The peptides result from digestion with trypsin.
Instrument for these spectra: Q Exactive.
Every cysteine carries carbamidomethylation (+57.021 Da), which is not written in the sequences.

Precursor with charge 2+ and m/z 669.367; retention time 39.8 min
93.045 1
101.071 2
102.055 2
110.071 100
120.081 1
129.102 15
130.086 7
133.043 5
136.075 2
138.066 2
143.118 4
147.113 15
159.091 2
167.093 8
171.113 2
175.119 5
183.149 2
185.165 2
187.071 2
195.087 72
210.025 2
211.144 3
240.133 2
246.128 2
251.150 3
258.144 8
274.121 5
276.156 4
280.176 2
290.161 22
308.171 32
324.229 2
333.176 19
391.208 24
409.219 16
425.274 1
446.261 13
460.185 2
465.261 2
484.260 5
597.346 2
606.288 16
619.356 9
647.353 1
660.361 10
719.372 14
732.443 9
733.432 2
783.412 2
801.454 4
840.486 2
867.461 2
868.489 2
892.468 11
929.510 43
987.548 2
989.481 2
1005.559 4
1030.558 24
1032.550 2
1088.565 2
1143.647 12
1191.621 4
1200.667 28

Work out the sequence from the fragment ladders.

With m/z 669.367 and charge 2+, the precursor has a neutral mass of 1336.719 Da.

Reading from the C-terminal end, the y series starts at water plus a proton (19.018):
y1 147.113: +128.095 = K
y2 276.156: +129.043 = E
y3 333.176: +57.020 = G
y4 446.261: +113.085 = L/I
y5 606.288: +160.027 = C(+57.02)
y6 719.372: +113.084 = L/I
y8 929.510: +210.138 = a gap consistent with L/I + P
y9 1030.558: +101.048 = T
y10 1143.647: +113.089 = L/I
y11 1200.667: +57.020 = G
Remainder from the last y ion to MH+: 137.06 = H

Start at 1.007 (a proton) and follow the b series from the N-terminus:
b2 195.087: +194.080 = a gap consistent with G + H
b3 308.171: +113.084 = L/I
b4 409.219: +101.048 = T
b6 619.356: +210.137 = a gap consistent with L/I + P
b7 732.443: +113.087 = L/I
b8 892.468: +160.025 = C(+57.02)
b9 1005.559: +113.091 = L/I
b(n) 1191.621: +186.062 = a gap consistent with W, or A + D, or E + G
Taking water and the last b ion from MH+ leaves 128.10 = K

Combined: HGLT<gap 210.137>LCLGEK. These steps give only the mass of each gap. L is written for L/I.

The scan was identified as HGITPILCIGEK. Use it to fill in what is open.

210.137: PI, 210.137 by calculation
Peptide mass: 1336.717 Da (calculated).

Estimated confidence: very strong, 99%
What each peak is: 110.071 (imm H), 195.087 (b(2)), 929.510 (y(8)), 308.171 (b(3)), 1200.667 (y(11)), 391.208 (b(4)-18), 1030.558 (y(9)), 290.161 (b(3)-18), 333.176 (y(3)), 606.288 (y(5)), 409.219 (b(4)), 129.102 (y(1)-18), 147.113 (y(1)), 719.372 (y(6)), 446.261 (y(4)), 1143.647 (y(10)), 892.468 (b(8)), 660.361 (prec-18^2+), 732.443 (b(7)), 619.356 (b(6)), 258.144 (y(2)-18), 167.093 (a(2)), 130.086 (y(1)-17), 133.043 (imm C(cam)), 484.260 (internal PILC), 274.121 (internal LC), 143.118 (internal GI-28), 276.156 (y(2)), 1005.559 (b(9)), 1191.621 (b(11)), 211.144 (internal PI), 280.176 (a(3)), 102.055 (imm E), 171.113 (internal GI), 183.149 (internal PI-28), 987.548 (b(9)-18), 597.346 (internal PILCI), 324.229 (internal PIL), 465.261 (y(8)^2+), 187.071 (internal GE), 246.128 (internal LC-28), 460.185 (internal CIGE), 425.274 (internal ITPI)